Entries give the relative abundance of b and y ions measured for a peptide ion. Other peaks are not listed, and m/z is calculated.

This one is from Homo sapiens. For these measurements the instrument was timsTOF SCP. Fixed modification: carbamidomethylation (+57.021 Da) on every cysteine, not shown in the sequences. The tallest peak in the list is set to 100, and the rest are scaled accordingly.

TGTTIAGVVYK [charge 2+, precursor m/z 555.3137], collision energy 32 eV
	260.124 74 = b3
	310.176 42 = y2
	361.172 25 = b4
	409.245 21 = y3
	474.256 3 = b5
	508.313 29 = y4
	565.334 59 = y5
	636.372 100 = y6
	749.456 40 = y7
	850.503 57 = y8
	951.551 3 = y9
	1008.572 13 = y10

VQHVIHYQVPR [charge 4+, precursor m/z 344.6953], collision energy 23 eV
	272.172 75 = y2
	371.240 65 = y3
	400.214 100 = y6(2+)
	499.299 67 = y4
	662.362 88 = y5
	714.405 20 = b6
	799.421 28 = y6

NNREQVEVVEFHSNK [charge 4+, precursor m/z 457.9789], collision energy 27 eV
	348.188 74 = y3
	371.186 84 = b6(2+)
	381.182 62 = y6(2+)
	480.251 75 = y8(2+)
	485.241 48 = b8(2+)
	485.247 100 = y4
	514.237 19 = b4
	544.772 89 = y9(2+)
	632.315 68 = y5
	642.295 48 = b5
	761.358 46 = y6
	860.426 56 = y7
	870.406 22 = b7

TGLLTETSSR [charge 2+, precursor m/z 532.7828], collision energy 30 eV
	272.160 30 = b3
	349.183 37 = y3
	385.245 12 = b4
	450.231 76 = y4
	486.292 27 = b5
	579.273 41 = y5
	615.335 56 = b6
	680.321 100 = y6
	793.405 65 = y7
	906.489 38 = y8